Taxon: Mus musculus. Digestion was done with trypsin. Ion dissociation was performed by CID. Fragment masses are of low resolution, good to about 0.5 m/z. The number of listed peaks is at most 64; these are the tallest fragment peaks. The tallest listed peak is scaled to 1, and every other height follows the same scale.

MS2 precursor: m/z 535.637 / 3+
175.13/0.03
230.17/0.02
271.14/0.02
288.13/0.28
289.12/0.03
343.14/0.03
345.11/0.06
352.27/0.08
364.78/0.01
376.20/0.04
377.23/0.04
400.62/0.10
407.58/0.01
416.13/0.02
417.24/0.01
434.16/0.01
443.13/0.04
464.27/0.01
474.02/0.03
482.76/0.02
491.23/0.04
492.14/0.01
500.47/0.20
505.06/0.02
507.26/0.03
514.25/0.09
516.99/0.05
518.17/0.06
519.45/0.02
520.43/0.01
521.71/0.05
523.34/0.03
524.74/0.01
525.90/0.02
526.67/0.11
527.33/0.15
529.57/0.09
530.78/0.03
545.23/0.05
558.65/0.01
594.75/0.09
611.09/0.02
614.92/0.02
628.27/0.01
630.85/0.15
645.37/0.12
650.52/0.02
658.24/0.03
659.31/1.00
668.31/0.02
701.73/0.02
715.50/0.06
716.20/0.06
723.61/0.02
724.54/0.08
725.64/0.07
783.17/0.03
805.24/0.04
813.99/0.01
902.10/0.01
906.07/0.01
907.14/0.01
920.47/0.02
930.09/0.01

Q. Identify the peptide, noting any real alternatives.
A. (tmt)-DALRDFLQELR
Est. probability: 0.99

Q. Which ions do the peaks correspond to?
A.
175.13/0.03 [y1]
230.17/0.02 [?]
271.14/0.02 [?]
288.13/0.28 [y2]
289.12/0.03 [?]
343.14/0.03 [b4++]
345.11/0.06 [b1]
352.27/0.08 [?]
364.78/0.01 [?]
376.20/0.04 [?]
377.23/0.04 [?]
400.62/0.10 [b5++]
407.58/0.01 [?]
416.13/0.02 [?]
417.24/0.01 [?]
434.16/0.01 [?]
443.13/0.04 [?]
464.27/0.01 [?]
474.02/0.03 [?]
482.76/0.02 [?]
491.23/0.04 [?]
492.14/0.01 [?]
500.47/0.20 [?]
505.06/0.02 [?]
507.26/0.03 [?]
514.25/0.09 [?]
516.99/0.05 [?]
518.17/0.06 [?]
519.45/0.02 [?]
520.43/0.01 [?]
521.71/0.05 [?]
523.34/0.03 [?]
524.74/0.01 [?]
525.90/0.02 [?]
526.67/0.11 [?]
527.33/0.15 [y4-H2O]
529.57/0.09 [precursor-H2O+++]
530.78/0.03 [?]
545.23/0.05 [y4]
558.65/0.01 [?]
594.75/0.09 [b8++]
611.09/0.02 [?]
614.92/0.02 [?]
628.27/0.01 [?]
630.85/0.15 [y10++]
645.37/0.12 [?]
650.52/0.02 [?]
658.24/0.03 [y5]
659.31/1.00 [b9++]
668.31/0.02 [?]
701.73/0.02 [?]
715.50/0.06 [?]
716.20/0.06 [?]
723.61/0.02 [?]
724.54/0.08 [?]
725.64/0.07 [?]
783.17/0.03 [?]
805.24/0.04 [?]
813.99/0.01 [?]
902.10/0.01 [?]
906.07/0.01 [?]
907.14/0.01 [?]
920.47/0.02 [y7]
930.09/0.01 [?]